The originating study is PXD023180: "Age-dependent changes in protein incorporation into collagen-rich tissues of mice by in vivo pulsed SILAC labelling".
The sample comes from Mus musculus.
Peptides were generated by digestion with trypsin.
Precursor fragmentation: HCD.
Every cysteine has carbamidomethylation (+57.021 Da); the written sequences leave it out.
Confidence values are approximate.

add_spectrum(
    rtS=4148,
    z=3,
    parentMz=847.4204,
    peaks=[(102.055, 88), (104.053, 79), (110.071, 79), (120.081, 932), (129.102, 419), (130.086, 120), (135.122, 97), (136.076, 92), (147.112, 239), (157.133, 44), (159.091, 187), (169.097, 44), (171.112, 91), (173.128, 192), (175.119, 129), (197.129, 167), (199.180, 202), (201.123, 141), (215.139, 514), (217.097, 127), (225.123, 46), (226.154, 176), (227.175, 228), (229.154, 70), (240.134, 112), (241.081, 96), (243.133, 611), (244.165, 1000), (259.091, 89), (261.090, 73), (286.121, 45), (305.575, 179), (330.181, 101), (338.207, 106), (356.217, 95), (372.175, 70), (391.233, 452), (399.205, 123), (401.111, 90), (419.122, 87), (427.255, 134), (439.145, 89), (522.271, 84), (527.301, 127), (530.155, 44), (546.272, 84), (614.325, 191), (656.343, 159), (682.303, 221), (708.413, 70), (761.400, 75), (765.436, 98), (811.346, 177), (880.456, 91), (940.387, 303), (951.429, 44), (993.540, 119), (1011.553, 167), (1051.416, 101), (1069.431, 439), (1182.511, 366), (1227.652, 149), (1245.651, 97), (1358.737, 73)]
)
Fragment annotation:
147.112 → y1
244.165 → y2
391.233 → y3
522.271 → y4
682.303 → y5
811.346 → y6
940.387 → y7
1069.431 → y8
1182.511 → y9
243.133 → b2
356.217 → b3
1011.553 → b9
1245.651 → b11
1358.737 → b12
129.102 → y1-18
130.086 → y1-17
226.154 → y2-18
1051.416 → y8-18
225.123 → b2-18
338.207 → b3-18
880.456 → b8-18
993.540 → b9-18
1227.652 → b11-18
614.325 → b11-18^2
102.055 → a1
215.139 → a2
171.112 → int. GI
173.128 → int. SI-28
199.180 → int. LI-28
201.123 → int. SI
227.175 → int. LI
241.081 → int. EE-18
259.091 → int. EE
286.121 → int. PMG
372.175 → int. LEE
399.205 → int. PMGI
401.111 → int. EEC-18
419.122 → int. EEC
439.145 → int. CMF
546.272 → int. PMGIF
104.053 → immonium M
120.081 → immonium F
Shortlist:
1. ELIEKPMGIFSILEEECMFPK (high, 99%)
Elemental formula: C115H182N24O34S3
Theoretical neutral mass: 2539.2412 Da
Intensity explained: 80%
Cleavages seen: 13 of 20
Neutral mass: 2539.239 Da
Peptide ends: one end was not made by the enzyme
Order not shown by the fragments: E1-L2, E4-I9, F10-S11